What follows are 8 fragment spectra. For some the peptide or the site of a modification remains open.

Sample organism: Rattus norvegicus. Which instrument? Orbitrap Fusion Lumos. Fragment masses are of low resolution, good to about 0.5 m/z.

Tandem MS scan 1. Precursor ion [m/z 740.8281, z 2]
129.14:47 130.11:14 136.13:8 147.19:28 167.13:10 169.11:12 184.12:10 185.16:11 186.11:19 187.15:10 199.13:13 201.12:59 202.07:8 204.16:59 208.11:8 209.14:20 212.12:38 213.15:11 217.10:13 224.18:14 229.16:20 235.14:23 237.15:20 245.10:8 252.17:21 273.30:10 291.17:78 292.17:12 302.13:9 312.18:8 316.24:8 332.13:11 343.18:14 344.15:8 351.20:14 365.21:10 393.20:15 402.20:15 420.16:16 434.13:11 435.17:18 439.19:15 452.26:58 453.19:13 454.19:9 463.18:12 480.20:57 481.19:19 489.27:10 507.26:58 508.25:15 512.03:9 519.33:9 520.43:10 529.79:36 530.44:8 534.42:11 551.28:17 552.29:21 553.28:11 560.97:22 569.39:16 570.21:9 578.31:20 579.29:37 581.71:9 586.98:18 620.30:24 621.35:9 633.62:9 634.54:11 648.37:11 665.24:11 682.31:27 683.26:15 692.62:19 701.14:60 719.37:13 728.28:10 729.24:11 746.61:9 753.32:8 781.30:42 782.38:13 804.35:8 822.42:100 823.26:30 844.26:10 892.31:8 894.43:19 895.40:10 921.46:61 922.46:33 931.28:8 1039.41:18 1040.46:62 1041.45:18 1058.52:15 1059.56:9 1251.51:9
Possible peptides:
1. DLNHVCVIS[Phospho]ESGK: 99%
Molecular formula: C58H98N17O24PS
Theoretical neutral mass: 1479.6429 Da
Share of listed intensity explained: 36%
Taxon: Rattus norvegicus
Measured neutral mass: 1479.642 Da
Order not shown by the fragments: D1-L2
Peak labels:
- 129.14: y1-H2O+
- 147.19: y1+
- 186.11: y2-H2O+
- 201.12: a2+
- 204.16: y2+
- 229.16: b2+
- 291.17: y3+
- 343.18: b3+
- 402.20: y4-H2O+
- 420.16: y4+
- 463.18: b4-NH3+
- 480.20: b4+
- 481.19: b4+ isotope
- 489.27: y5-H3PO4+
- 551.28: a5+
- 579.29: b5+
- 665.24: b6-NH3+
- 682.31: b6+
- 683.26: b6+ isotope
- 781.30: b7+
- 804.35: y8-H3PO4+
- 894.43: b8+
- 895.40: b8+ isotope
- 1040.46: y10-H3PO4+
- 1041.45: y10-H3PO4+ isotope

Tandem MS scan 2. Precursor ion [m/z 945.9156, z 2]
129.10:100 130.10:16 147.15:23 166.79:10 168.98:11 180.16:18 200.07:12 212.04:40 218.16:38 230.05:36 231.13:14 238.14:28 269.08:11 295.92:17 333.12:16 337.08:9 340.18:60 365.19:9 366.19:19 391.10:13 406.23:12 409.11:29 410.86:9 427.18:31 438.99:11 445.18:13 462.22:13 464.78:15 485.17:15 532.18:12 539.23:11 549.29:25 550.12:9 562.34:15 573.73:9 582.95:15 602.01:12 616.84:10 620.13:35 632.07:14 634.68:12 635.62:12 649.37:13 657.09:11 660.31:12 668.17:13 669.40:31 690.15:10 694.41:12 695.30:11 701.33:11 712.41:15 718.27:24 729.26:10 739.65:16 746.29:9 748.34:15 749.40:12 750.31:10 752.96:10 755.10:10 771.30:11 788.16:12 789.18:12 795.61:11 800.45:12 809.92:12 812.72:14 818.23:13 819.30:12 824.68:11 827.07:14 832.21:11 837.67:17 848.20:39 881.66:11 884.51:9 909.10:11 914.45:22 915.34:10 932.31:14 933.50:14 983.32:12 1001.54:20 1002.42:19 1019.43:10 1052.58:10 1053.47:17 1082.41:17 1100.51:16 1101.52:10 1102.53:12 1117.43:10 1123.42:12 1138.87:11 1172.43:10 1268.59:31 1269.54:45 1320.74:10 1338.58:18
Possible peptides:
1. AGTKS[Phospho]PAVS[Phospho]PSKASEDAK: 80%
2. AGTKS[Phospho]PAVSPS[Phospho]KASEDAK: 15%
Too few site-determining ions to place the modification firmly.
Taxon: Rattus norvegicus
Measured neutral mass: 1889.817 Da
Peak labels, assuming the first:
- 129.10: b2+
- 147.15: y1+
- 212.04: b3-H2O+
- 218.16: y2+
- 230.05: b3+
- 333.12: y3+
- 340.18: b4-H2O+
- 427.18: b5-H3PO4+
- 445.18: y4-NH3+
- 462.22: y4+
- 549.29: y5+
- 550.12: y5+ isotope
- 620.13: y6+
- 694.41: b8-H3PO4+
- 748.34: y7+
- 914.45: y9-H2O+
- 915.34: y9-H2O+ isotope
- 1001.54: y10-H3PO4+
- 1082.41: y10-NH3+
- 1100.51: y11-H3PO4+
- 1101.52: y11-H3PO4+ isotope
- 1268.59: y13-H3PO4+
- 1269.54: y12+

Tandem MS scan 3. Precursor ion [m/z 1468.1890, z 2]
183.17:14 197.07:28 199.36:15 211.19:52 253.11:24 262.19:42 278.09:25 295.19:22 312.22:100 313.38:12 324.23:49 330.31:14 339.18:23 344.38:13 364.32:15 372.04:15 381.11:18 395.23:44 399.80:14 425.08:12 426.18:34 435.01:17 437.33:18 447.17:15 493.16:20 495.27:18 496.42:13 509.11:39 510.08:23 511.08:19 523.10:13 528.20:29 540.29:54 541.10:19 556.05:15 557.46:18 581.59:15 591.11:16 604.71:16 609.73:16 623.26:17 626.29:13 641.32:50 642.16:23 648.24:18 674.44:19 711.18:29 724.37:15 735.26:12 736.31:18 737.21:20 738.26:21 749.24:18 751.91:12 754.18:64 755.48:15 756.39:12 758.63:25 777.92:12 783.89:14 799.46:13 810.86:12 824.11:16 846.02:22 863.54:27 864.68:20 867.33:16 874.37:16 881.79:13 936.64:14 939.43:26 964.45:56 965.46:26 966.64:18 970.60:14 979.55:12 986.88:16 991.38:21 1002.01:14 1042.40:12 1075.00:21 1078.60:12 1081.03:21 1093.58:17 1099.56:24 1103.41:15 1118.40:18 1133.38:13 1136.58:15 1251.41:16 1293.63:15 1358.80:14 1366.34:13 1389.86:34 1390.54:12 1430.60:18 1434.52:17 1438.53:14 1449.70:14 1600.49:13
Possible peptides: none found
Measured neutral mass: 2934.363 Da

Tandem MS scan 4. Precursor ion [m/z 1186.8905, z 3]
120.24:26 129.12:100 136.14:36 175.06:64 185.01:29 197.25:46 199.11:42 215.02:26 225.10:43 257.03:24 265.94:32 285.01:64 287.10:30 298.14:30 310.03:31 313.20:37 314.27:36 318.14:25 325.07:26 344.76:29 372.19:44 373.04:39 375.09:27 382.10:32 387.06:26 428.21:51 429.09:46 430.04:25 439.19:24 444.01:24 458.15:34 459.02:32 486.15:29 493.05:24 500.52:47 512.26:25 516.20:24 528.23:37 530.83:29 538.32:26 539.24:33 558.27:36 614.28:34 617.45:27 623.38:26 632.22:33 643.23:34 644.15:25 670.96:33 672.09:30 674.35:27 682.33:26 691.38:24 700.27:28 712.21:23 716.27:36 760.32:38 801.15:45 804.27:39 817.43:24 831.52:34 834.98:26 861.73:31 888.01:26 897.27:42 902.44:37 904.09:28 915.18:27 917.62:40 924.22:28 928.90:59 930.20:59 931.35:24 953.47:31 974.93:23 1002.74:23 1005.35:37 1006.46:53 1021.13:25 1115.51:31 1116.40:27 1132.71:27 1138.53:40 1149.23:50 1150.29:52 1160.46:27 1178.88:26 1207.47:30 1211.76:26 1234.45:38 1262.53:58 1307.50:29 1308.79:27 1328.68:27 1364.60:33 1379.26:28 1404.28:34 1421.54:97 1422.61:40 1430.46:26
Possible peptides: no reliable match
Measured neutral mass: 3557.650 Da

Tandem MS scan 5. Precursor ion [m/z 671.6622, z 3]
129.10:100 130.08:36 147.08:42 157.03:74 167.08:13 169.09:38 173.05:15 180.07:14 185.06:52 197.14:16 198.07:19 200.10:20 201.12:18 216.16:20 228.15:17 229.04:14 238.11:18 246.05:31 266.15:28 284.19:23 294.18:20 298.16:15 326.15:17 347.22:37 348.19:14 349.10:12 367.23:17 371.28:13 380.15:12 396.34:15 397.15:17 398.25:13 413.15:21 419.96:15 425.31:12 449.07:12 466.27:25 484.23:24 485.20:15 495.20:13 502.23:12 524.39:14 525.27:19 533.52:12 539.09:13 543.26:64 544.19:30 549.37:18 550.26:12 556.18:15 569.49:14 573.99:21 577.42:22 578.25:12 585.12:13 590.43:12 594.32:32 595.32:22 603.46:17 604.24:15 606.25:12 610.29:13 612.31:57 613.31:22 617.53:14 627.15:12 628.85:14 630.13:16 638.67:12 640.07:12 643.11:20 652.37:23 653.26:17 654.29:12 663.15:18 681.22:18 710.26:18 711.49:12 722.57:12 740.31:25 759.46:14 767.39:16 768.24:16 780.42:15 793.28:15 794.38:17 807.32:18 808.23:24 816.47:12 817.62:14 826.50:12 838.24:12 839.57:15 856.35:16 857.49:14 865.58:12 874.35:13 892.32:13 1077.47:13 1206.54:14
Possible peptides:
1. SPVEAKS[Phospho]PAEVKS[Phospho]PVTVK: 99%
Molecular formula: C82H143N21O33P2
Theoretical neutral mass: 2011.9632 Da
Share of listed intensity explained: 39%
Taxon: Rattus norvegicus
Measured neutral mass: 2011.965 Da
Order not shown by the fragments: S1-P2, S7-P8, A9-K12, P14-V15
Peak labels:
- 129.10: y1-H2O+
- 147.08: y1+
- 157.03: a2+
- 167.08: b2-H2O+
- 185.06: b2+
- 228.15: y2-H2O+
- 246.05: y2+
- 266.15: b3-H2O+
- 284.19: b3+
- 347.22: y3+
- 413.15: b4+
- 425.31: b9-H3PO4++
- 484.23: b5+
- 543.26: y5+
- 544.19: y5+ isotope
- 569.49: y10++
- 594.32: b6-H2O+
- 603.46: b12-H3PO4++
- 612.31: b6+
- 613.31: b6+ isotope
- 652.37: b12++ or y12-H3PO4++
- 710.26: y6+
- 839.57: y8-H3PO4+
- 865.58: y15++

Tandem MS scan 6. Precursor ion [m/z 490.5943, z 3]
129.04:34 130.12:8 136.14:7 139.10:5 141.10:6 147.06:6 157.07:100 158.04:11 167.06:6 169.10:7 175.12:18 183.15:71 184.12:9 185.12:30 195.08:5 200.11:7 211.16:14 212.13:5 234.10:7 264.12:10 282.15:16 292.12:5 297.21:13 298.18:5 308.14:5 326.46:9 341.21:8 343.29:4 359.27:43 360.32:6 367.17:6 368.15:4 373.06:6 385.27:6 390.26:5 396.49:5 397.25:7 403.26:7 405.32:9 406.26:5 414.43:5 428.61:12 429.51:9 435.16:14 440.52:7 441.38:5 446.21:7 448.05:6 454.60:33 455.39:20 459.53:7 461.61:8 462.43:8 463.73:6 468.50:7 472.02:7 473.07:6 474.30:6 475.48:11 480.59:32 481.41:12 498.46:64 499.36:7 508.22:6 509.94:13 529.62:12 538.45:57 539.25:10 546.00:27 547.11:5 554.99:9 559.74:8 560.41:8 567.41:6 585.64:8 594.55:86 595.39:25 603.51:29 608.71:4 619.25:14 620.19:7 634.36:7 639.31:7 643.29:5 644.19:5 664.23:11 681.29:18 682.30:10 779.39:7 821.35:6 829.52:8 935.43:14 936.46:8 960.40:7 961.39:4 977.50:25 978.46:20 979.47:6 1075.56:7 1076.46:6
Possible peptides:
1. SPPIPAKPRS[Phospho]PSR: 95%
Molecular formula: C61H105N20O20P
Theoretical neutral mass: 1468.7552 Da
Share of listed intensity explained: 39%
Taxon: Rattus norvegicus
Measured neutral mass: 1468.761 Da
Order not shown by the fragments: S1-P2, P5-A6, R9-S10, P11-S12
Peak labels:
- 157.07: a2+ or y1-H2O+
- 167.06: b2-H2O+
- 175.12: y1+
- 185.12: b2+
- 264.12: b3-H2O+
- 282.15: b3+
- 359.27: y3+
- 360.32: y3+ isotope
- 390.26: y6++
- 405.32: y7-H3PO4++
- 454.60: y7++
- 508.22: y4-H2O+
- 538.45: y9++
- 546.00: y10-H3PO4++
- 594.55: y11-H3PO4++ or y10++
- 664.23: y5-H2O+
- 681.29: y6-H3PO4+
- 682.30: y5+
- 779.39: y6+
- 977.50: y9-H3PO4+
- 1075.56: y9+

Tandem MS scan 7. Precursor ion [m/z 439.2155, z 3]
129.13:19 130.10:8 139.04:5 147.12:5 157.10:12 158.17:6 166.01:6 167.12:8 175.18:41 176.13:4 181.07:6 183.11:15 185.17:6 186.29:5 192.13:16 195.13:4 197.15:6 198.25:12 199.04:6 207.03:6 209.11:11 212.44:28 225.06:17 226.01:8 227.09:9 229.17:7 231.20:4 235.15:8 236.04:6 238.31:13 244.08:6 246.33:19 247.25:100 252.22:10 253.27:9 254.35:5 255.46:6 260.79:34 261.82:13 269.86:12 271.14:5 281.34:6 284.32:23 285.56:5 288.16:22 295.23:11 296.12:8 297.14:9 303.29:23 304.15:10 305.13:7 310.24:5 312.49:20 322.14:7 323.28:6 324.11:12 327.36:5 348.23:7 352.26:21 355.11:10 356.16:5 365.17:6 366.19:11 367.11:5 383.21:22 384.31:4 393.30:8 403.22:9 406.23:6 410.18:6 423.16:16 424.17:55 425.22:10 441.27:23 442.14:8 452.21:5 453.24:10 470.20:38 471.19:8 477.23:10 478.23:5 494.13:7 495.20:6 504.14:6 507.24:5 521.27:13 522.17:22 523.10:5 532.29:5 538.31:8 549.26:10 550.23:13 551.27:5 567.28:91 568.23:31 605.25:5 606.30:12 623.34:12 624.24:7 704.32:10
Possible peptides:
1. QSRS[Phospho]PLPSHAR: 90%
2. QS[Phospho]RSPLPSHAR: 5%
Too few site-determining ions to place the modification firmly.
Molecular formula: C51H87N20O19P
Theoretical neutral mass: 1314.6194 Da
Share of listed intensity explained: 33%
Taxon: Rattus norvegicus
Measured neutral mass: 1314.625 Da
Order not shown by the fragments: Q1-L6, H9-A10
Peak labels, assuming the first:
- 157.10: y1-H2O+
- 175.18: y1+
- 229.17: y2-NH3+
- 284.32: y5++
- 366.19: y3-NH3+ or b6-H2O++
- 383.21: y3+
- 384.31: y3+ isotope
- 424.17: b7++
- 441.27: b4-H3PO4+
- 442.14: b4-H3PO4+ isotope
- 452.21: y4-H2O+
- 453.24: y4-NH3+
- 470.20: y4+
- 471.19: y4+ isotope
- 522.17: b4-NH3+ or b10-H3PO4++
- 538.31: b5-H3PO4+
- 567.28: y5+
- 568.23: y5+ isotope

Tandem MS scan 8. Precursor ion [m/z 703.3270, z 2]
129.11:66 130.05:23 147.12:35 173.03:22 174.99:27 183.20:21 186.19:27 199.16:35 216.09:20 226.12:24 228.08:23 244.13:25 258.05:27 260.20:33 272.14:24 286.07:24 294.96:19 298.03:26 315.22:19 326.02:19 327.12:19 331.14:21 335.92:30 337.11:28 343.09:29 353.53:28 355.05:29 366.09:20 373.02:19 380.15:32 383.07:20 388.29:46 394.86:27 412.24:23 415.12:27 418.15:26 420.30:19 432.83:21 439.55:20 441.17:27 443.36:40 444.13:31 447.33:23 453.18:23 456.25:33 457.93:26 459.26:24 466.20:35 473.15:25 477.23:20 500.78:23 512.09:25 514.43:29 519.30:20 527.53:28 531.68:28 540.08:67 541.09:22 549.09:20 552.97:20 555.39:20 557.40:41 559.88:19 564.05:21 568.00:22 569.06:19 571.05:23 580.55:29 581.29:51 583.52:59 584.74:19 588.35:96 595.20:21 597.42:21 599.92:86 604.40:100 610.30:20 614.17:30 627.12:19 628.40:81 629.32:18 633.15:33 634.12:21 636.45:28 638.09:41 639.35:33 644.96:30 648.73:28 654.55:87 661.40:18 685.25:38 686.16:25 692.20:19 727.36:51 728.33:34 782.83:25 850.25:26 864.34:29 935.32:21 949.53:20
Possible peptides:
1. SS[Phospho]ESAHVATLPAR: 55%
2. S[Phospho]SESAHVATLPAR: 30%
3. SSES[Phospho]AHVATLPAR: 10%
Too few site-determining ions to place the modification firmly.
Taxon: Rattus norvegicus
Measured neutral mass: 1404.639 Da
Peak labels, assuming the first:
- 174.99: y1+
- 286.07: b3-H3PO4+
- 343.09: y3+
- 366.09: b3-H2O+
- 373.02: b4-H3PO4+
- 453.18: b4-H2O+
- 456.25: y4+
- 557.40: y5+
- 581.29: b6-H3PO4+
- 628.40: y6+
- 629.32: y6+ isotope
- 654.55: p-H3PO4++
- 727.36: y7+
- 864.34: y8+